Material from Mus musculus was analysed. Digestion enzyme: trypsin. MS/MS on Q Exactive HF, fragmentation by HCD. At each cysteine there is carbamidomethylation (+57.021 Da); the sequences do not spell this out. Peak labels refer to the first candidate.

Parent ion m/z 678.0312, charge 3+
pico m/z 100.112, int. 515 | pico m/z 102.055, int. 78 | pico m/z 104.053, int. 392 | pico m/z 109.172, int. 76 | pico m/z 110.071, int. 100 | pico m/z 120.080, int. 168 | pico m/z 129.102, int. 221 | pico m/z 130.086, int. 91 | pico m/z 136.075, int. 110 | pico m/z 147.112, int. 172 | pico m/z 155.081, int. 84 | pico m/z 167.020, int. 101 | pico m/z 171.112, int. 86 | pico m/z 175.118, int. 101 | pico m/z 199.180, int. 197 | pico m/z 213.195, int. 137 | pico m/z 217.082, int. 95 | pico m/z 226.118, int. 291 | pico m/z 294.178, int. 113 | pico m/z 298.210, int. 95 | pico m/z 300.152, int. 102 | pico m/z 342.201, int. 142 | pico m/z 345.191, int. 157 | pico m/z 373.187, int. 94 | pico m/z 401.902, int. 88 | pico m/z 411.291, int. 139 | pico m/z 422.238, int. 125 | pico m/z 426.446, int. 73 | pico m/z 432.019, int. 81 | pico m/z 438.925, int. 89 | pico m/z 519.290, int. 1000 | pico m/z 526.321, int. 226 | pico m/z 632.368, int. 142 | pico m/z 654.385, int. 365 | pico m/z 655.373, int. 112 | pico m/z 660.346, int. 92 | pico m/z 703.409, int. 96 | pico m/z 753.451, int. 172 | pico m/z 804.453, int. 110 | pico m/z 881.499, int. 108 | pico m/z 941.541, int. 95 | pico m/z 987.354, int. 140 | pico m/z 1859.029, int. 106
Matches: unknown
Observed mass: 2031.072 Da